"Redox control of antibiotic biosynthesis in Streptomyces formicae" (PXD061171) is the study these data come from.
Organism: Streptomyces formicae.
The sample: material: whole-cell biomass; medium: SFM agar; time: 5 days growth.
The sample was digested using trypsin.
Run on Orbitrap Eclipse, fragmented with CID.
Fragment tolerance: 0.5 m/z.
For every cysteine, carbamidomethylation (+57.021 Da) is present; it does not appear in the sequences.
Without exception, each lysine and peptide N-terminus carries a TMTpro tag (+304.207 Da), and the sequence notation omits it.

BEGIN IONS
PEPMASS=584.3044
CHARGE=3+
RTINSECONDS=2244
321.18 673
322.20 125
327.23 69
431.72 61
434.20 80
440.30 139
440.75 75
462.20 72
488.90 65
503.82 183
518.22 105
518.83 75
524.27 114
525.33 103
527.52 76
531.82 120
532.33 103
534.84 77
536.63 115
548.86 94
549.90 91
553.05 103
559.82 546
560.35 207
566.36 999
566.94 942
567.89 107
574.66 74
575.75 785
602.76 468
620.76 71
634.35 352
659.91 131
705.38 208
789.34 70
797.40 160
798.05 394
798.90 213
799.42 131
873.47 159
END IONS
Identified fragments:
ion	m/z
y10^2	602.76
b6^2	431.72
b8^2 +QQ	559.82
ID: AATSRAQQEEAER - medium